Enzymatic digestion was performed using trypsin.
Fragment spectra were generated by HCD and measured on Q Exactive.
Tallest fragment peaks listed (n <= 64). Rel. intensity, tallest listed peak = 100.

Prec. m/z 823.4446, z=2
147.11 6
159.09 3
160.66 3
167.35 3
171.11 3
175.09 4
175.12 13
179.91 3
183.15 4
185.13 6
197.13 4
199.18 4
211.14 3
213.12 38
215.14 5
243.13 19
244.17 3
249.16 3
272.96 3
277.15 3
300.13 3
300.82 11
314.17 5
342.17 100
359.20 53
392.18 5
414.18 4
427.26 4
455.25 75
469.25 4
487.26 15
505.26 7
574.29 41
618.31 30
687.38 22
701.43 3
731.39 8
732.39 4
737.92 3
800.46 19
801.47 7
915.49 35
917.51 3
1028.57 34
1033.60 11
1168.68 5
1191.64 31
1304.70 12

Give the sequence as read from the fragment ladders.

A neutral mass of 1644.875 Da follows from the precursor at m/z 823.4446 with charge 2+.

y ions in order from the C-terminus, measured from water plus a proton (19.018):
y1 175.12: +156.10 = R
y3 359.20: +184.08 = perhaps P + S (order unknown)
y4 487.26: +128.06 = Q
y5 574.29: +87.03 = S
y6 687.38: +113.09 = L/I
y7 800.46: +113.08 = L/I
y8 915.49: +115.03 = D
y9 1028.57: +113.08 = L/I
y10 1191.64: +163.07 = Y
MH+ exceeds the last y ion by 454.24, corresponding to a gap, left open

b fragments, read from the N-terminus, starting with one proton (1.007):
b? 213.12: +212.11 = a gap, left open
b? 342.17: +129.05 = E
b? 455.25: +113.08 = L/I
b? 618.31: +163.06 = Y
b? 731.39: +113.08 = L/I

Sequence with mass gaps: [gap 212.11]ELYLDLLSQ[gap 184.08]R. Mass does not tell L from I, so L stands for either.

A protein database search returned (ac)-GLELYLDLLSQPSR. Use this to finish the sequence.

212.11: (ac)-GL, 212.116 by calculation
184.08: PS, 184.085 by calculation
Its calculated mass is 1644.872 Da, and the precursor gives 1644.875.

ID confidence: 99%
Interpreted peaks: y1 (175.12) | y3 (359.20) | y4 (487.26) | y5 (574.29) | y6 (687.38) | y7 (800.46) | y8 (915.49) | y9 (1028.57) | y10 (1191.64) | b2 (213.12) | b3 (342.17) | b4 (455.25) | b5 (618.31) | b6 (731.39) | y4-H2O (469.25) | a2 (185.13) | a3 (314.17) | internal LE-CO (215.14) | internal LE (243.13) | internal LY-CO (249.16) | internal LY (277.15) | internal YLD (392.18) | internal LYLD (505.26)